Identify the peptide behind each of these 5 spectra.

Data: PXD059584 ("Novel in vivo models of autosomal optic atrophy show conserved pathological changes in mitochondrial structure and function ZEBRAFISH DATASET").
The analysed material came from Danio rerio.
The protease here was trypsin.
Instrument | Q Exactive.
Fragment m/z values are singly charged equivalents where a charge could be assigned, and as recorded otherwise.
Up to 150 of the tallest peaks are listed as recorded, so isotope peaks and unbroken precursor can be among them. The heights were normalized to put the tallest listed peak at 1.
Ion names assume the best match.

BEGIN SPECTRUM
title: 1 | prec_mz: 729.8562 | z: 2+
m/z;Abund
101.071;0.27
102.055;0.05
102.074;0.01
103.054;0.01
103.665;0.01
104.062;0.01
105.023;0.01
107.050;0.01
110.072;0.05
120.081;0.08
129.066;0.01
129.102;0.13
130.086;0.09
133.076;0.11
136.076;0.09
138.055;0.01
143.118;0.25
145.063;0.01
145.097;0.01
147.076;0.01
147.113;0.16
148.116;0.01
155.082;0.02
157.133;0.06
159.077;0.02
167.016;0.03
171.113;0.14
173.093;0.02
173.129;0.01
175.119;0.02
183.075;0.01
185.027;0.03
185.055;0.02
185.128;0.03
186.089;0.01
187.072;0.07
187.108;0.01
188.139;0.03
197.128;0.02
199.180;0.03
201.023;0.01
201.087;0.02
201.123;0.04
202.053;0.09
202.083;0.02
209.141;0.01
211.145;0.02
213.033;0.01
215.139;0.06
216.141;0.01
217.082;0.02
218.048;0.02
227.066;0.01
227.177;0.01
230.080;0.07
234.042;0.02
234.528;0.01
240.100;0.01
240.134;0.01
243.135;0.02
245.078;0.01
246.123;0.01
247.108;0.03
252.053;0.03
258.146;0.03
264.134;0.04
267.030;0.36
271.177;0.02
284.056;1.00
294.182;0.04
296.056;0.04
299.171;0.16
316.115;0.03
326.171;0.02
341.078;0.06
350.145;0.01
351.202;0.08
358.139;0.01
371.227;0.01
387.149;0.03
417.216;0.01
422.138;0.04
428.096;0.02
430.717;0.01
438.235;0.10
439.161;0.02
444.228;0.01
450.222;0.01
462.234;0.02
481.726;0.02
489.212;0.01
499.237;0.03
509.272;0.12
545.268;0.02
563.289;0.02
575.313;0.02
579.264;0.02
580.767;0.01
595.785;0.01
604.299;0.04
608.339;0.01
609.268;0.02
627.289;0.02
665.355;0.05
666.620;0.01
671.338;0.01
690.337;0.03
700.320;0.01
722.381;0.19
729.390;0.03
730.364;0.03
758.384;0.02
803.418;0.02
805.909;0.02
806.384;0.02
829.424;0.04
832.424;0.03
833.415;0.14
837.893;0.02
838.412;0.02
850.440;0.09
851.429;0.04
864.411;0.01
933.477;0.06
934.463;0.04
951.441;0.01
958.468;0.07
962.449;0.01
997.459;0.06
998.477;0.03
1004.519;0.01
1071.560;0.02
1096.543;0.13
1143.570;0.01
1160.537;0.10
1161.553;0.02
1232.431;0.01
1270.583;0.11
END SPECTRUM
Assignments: 101.071 is imm Q | 143.118 is a2 | 722.381 is y8 | 299.171 is b3 | 147.113 is y1 | 833.415 is y9-NH3 | 171.113 is b2 | 129.102 is y1-H2O | 1096.543 is y11-CH4SO | 509.272 is y5 | 1270.583 is y12-H2O | 438.235 is y4 | 1160.537 is y11 | 850.440 is y9 | 130.086 is y1-NH3 | 136.076 is imm Y | 351.202 is y3 | 120.081 is imm F | 933.477 is y10-CH4SO | 665.355 is y7 | 294.182 is y2 | 499.237 is y10²⁺ | 832.424 is y9-H2O | 258.146 is VAS internal | 462.234 is b4 | 271.177 is a3 | 545.268 is b5-CH4SO | 439.161 is QYM(ox) internal | 609.268 is b5 | 444.228 is b4-H2O | 608.339 is y6 | 240.134 is VAS-H2O internal | 148.116 is y1 isotope | 417.216 is y9-NH3²⁺ | 580.767 is y11²⁺ | 102.074 is imm Q isotope
Likeliest peptide: GLQYM(ox)QGGVASGFK
Reliability: 99%
Alternatives: -
Monoisotopic mass: 1457.6973 Da; Share of listed intensity explained: 43%; Bond coverage: 12 of 13; Protein match: Gelsolin (gsna, A0A8M9P366); Position in protein: 112-125

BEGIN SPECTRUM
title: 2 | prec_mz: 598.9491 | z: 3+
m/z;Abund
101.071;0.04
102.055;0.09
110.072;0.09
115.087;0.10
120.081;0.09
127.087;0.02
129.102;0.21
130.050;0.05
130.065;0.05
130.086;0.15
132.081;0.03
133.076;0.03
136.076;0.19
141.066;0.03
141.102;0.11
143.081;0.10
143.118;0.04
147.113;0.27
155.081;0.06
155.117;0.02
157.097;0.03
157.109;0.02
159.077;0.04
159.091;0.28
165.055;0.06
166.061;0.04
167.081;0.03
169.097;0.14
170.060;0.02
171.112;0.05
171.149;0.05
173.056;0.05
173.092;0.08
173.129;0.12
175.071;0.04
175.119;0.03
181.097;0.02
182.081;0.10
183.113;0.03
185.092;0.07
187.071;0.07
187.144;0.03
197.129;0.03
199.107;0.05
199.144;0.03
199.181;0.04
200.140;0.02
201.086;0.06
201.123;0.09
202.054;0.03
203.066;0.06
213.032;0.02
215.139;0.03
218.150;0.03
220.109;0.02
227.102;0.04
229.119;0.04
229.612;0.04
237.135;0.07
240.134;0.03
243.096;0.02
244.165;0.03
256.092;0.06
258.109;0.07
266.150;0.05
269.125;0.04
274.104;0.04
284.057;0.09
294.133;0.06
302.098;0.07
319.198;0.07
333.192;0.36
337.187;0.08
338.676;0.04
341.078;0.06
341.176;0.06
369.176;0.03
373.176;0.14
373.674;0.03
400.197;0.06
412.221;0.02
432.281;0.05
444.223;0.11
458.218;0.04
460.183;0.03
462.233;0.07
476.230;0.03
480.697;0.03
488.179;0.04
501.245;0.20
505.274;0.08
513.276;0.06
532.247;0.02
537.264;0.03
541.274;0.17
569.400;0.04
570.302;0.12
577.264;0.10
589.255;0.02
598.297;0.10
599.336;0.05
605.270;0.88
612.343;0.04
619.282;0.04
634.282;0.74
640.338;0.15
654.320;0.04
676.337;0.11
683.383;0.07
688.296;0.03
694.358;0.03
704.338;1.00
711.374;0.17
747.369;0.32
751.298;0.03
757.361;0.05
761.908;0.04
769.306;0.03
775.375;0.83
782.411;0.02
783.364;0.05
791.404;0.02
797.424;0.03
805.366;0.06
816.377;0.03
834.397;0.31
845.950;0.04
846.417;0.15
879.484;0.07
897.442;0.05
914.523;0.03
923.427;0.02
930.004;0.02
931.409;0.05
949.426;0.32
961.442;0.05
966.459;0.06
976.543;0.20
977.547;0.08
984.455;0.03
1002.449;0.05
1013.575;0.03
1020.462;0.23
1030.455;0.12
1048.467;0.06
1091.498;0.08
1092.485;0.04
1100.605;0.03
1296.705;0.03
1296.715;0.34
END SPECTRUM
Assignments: 704.338 is b6 | 605.270 is b5 | 775.375 is b7 | 634.282 is y5 | 333.192 is y2 | 747.369 is y6 | 949.426 is y8 | 834.397 is y7 | 159.091 is imm W | 147.113 is y1 | 1020.462 is y9 | 129.102 is y1-H2O | 711.374 is b7-CH4SO | 541.274 is b5-CH4SO | 846.417 is b8 | 130.086 is y1-NH3 | 640.338 is b6-CH4SO | 173.129 is SL-CO internal | 1030.455 is b10-H2O | 444.223 is y3-H2O | 143.081 is AA internal | 577.264 is y4 | 115.087 is AA-CO internal | 201.123 is SL internal | 102.055 is imm E | 173.092 is AT internal | 1091.498 is y10 | 258.109 is AAD internal | 462.233 is y3 | 302.098 is GDE internal | 187.071 is AD internal | 203.066 is DS internal | 294.133 is b5-H2O²⁺ | 1048.467 is b10 | 256.092 is ADS-H2O internal | 155.081 is AT-H2O internal | 171.112 is VA internal | 931.409 is y8-H2O | 1002.449 is y9-H2O | 961.442 is b9 | 757.361 is b7-H2O | 173.056 is GD internal | 897.442 is b9-CH4SO | 159.077 is AD-CO internal | 229.612 is b4-H2O²⁺ | 143.118 is VA-CO internal | 488.179 is GDEW internal | 274.104 is ADS internal | 458.218 is b4-H2O | 175.071 is DS-CO internal | 229.119 is EV internal | 183.113 is SL-H2O internal | 476.230 is b4 | 782.411 is b8-CH4SO
Likeliest peptide: RM(ox)ATEVAADSLGDEWK
Reliability: 99%
Alternatives: -
Monoisotopic mass: 1793.8254 Da; Share of listed intensity explained: 63%; Bond coverage: 12 of 15; Protein match: 40S ribosomal protein S6 (rps6, Q6DHL6); Position in protein: 31-46

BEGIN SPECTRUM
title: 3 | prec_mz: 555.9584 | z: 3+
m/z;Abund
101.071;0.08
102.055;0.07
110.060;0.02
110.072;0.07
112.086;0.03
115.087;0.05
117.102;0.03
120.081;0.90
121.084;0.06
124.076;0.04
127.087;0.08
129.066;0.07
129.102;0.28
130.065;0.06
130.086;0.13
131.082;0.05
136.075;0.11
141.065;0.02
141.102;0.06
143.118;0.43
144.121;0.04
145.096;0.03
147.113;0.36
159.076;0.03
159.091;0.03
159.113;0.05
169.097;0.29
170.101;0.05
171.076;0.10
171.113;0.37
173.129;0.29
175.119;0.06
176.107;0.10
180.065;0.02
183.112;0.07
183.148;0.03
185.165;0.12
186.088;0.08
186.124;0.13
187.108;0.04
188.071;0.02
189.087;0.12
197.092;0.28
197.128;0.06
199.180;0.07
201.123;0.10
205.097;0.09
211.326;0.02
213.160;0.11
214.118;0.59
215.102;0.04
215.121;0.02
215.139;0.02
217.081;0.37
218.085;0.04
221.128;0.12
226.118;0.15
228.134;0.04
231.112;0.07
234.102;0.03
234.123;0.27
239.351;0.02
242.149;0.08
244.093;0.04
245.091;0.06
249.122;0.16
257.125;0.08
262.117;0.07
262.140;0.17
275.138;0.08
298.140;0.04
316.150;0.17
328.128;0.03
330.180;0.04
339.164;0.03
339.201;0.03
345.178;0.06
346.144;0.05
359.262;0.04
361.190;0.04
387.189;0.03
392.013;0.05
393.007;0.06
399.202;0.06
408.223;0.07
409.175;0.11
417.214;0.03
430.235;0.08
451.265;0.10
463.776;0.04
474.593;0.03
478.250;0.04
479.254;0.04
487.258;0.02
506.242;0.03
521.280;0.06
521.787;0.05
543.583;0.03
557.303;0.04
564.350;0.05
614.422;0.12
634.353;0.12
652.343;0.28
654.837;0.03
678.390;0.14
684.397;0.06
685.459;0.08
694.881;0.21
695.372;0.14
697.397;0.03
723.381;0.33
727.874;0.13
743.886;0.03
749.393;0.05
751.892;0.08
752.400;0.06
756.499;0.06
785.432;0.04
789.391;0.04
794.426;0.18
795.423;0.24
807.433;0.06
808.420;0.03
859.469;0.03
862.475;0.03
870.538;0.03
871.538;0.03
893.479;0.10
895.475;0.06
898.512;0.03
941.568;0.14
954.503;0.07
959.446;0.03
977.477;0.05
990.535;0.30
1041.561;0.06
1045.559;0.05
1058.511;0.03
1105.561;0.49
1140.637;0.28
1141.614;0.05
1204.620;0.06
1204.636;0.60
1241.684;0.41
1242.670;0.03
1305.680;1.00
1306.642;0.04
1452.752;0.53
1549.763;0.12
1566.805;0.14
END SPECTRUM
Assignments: 1305.680 is y11 | 120.081 is imm F | 1204.636 is y10 | 214.118 is b2 | 1452.752 is y12 | 1105.561 is y9 | 1241.684 is y11-CH4SO | 147.113 is y1 | 990.535 is y8 | 1140.637 is y10-CH4SO | 197.092 is b2-NH3 | 129.102 is y1-H2O | 262.140 is y2 | 316.150 is TVD internal | 1566.805 is y13 | 130.086 is y1-NH3 | 186.124 is a2 | 1549.763 is y13-NH3 | 409.175 is y3 | 101.071 is imm Q | 345.178 is y3-CH4SO | 121.084 is imm F isotope | 1041.561 is y9-CH4SO | 749.393 is y6 | 298.140 is TVD-H2O internal | 361.190 is b3 | 112.086 is imm R-NH3 | 862.475 is y7 | 215.121 is b2 isotope | 487.258 is y8-NH3²⁺
Likeliest peptide: VNFTVDQIRAIM(ox)DK
Reliability: 99%
Alternatives: -
Monoisotopic mass: 1664.8556 Da; Share of listed intensity explained: 44%; Bond coverage: 11 of 13; Protein match: Elongation factor 2b (eef2b, Q6P3J5); Position in protein: 2-15

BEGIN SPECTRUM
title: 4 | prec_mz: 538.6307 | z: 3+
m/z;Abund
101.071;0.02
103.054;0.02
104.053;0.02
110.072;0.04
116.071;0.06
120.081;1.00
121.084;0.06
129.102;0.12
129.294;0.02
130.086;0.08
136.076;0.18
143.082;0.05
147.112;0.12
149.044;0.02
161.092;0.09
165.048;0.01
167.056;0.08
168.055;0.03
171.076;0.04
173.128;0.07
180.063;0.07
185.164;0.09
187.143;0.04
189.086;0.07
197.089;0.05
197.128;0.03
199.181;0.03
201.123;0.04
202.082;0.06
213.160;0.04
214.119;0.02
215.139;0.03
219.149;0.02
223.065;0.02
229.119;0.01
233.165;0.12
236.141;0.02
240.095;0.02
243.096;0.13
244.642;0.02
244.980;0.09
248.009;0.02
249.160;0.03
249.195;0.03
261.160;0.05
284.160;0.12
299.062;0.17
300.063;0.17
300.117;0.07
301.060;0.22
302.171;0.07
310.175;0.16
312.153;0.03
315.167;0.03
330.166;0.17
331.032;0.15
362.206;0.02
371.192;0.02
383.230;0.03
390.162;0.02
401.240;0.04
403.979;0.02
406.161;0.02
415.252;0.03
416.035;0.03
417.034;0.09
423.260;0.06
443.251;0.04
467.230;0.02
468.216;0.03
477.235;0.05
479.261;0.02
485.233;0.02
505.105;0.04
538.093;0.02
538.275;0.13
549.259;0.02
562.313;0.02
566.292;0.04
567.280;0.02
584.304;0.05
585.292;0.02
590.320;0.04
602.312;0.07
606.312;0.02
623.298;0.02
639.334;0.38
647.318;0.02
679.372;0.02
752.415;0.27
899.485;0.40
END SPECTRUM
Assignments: 120.081 is imm F | 899.485 is y7 | 639.334 is y5 | 752.415 is y6 | 136.076 is imm Y | 330.166 is LTD internal | 310.175 is y2 | 233.165 is LF-CO internal | 147.112 is y1 | 129.102 is y1-H2O | 284.160 is b3-H2O | 185.164 is LV-CO internal | 161.092 is a2 | 130.086 is y1-NH3 | 173.128 is SL-CO internal | 602.312 is b6 | 189.086 is b2 | 302.171 is b3 | 202.082 is NS internal | 423.260 is y3 | 121.084 is imm F isotope | 261.160 is LF internal | 477.235 is FLTD internal | 584.304 is b6-H2O | 171.076 is b2-H2O | 201.123 is SL internal | 213.160 is LV internal | 401.240 is b4 | 443.251 is LTDL internal | 187.143 is TL-CO internal | 383.230 is b4-H2O | 312.153 is LTD-H2O internal | 215.139 is TL internal | 315.167 is NSL internal | 197.128 is TL-H2O internal | 214.119 is VN internal | 585.292 is b6-NH3 | 362.206 is FLT internal | 229.119 is DL internal
Likeliest peptide: STLVNSLFLTDLYK
Reliability: 99%
Alternatives: -
Monoisotopic mass: 1612.8712 Da; Share of listed intensity explained: 65%; Bond coverage: 10 of 13

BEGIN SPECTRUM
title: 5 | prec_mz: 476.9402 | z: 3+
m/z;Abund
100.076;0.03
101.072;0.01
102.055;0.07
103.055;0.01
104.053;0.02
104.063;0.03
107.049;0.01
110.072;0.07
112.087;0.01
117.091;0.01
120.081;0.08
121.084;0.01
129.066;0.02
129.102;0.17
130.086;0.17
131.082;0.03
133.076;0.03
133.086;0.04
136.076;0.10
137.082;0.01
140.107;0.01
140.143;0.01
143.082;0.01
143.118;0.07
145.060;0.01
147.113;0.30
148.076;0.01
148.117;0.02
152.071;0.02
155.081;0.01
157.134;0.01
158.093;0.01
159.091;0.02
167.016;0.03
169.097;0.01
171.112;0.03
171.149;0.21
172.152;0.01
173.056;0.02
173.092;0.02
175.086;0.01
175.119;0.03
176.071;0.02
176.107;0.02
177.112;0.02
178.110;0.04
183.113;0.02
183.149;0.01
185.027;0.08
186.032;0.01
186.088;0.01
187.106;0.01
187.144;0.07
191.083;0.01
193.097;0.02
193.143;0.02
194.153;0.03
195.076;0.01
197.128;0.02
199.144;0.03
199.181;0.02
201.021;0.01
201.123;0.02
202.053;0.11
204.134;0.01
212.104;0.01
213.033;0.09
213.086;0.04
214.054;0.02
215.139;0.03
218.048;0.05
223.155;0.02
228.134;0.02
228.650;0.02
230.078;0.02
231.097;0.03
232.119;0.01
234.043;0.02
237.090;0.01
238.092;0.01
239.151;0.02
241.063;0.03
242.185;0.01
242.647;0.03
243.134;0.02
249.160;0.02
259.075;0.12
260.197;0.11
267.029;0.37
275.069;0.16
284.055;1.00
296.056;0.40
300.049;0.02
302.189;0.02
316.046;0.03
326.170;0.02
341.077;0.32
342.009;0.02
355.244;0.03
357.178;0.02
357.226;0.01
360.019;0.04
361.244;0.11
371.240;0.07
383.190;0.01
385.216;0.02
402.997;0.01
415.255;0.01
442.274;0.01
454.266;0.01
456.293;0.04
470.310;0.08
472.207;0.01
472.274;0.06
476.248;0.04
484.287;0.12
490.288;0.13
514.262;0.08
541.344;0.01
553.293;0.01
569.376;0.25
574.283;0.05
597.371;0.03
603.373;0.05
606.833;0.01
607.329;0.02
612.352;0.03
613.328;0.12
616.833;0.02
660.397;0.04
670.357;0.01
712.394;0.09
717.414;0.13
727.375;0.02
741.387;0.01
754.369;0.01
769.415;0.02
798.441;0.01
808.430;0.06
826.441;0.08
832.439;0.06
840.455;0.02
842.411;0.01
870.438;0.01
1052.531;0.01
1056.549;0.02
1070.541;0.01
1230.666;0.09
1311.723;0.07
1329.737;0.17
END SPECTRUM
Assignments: 147.113 is y1 | 569.376 is a5 | 171.149 is a2 | 130.086 is y1-NH3 | 1329.737 is y12 | 129.102 is y1-H2O | 717.414 is y7 | 490.288 is y4 | 484.287 is b4 | 260.197 is y2 | 361.244 is y3 | 712.394 is b6 | 1230.666 is y11 | 826.441 is b8 | 514.262 is REID internal | 1311.723 is y12-H2O | 102.055 is imm E | 832.439 is y8 | 808.430 is b8-H2O | 472.274 is y4-H2O | 603.373 is y5 | 456.293 is a4 | 660.397 is y6 | 199.144 is b2 | 597.371 is b5 | 355.244 is b3 | 242.647 is b4²⁺ | 230.078 is DGG internal | 607.329 is y11-NH3²⁺ | 302.189 is y5²⁺ | 769.415 is b7 | 385.216 is b7²⁺ | 228.134 is GGL internal | 148.117 is y1 isotope | 1056.549 is y10-H2O | 357.178 is GGLE internal | 172.152 is a2 isotope | 798.441 is a8 | 112.087 is imm R-NH3 | 606.833 is y11-H2O²⁺ | 242.185 is y2-H2O
Likeliest peptide: VVREIDGGLETIK
Reliability: 99%
Alternatives: -
Monoisotopic mass: 1427.7984 Da; Share of listed intensity explained: 38%; Bond coverage: 12 of 12; Protein match: Electron transfer flavoprotein subunit beta (etfb, Q7ZV76); Position in protein: 161-173